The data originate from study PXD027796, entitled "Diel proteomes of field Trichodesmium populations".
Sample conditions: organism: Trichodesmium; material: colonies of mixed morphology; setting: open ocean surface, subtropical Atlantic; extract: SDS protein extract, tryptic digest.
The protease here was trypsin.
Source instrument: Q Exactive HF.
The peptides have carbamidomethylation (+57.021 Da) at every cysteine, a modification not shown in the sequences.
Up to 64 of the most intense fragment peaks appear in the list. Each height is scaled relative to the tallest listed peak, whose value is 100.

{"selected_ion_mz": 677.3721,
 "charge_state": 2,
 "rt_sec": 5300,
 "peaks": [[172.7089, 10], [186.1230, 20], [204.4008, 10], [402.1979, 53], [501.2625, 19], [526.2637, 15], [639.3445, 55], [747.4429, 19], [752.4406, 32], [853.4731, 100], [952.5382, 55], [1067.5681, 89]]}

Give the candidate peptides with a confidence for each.
TGKDVTILTYSR (prob. 99%)

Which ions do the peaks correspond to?
186.1230: int GK; 402.1979: b4+; 501.2625: b5+; 526.2637: y4+; 639.3445: y5+; 752.4406: y6+; 853.4731: y7+; 952.5382: y8+; 1067.5681: y9+